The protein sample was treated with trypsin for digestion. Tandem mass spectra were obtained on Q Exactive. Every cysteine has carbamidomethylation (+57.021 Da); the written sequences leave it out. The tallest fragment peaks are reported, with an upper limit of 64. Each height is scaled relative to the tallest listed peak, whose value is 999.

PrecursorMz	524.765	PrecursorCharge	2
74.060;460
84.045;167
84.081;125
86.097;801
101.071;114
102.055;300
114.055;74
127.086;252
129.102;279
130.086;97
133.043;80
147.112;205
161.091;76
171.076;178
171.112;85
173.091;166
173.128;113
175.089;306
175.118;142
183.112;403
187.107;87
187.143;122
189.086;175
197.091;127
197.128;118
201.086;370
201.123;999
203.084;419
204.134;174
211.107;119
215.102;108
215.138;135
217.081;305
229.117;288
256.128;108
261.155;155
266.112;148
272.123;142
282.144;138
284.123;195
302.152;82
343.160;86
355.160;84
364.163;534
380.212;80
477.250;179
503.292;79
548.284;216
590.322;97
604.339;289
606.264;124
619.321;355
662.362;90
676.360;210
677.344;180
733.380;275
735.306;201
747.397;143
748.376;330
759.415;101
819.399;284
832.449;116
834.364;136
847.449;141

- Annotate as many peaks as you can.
  147.112 = y1, 261.155 = y2, 676.360 = y6, 747.397 = y7, 114.055 = b1, 215.102 = b2, 129.102 = y1-H2O, 130.086 = y1-NH3, 197.091 = b2-H2O, 284.123 = b3-H2O, 355.160 = b4-H2O, 187.107 = a2, 74.060 = imm. T, 84.045 = imm. Q-NH3, 84.081 = imm. K-NH3, 86.097 = imm. L/I, 101.071 = imm. Q

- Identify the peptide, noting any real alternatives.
  [Acetyl]-ATSASSQLNK
Est. probability: 0.99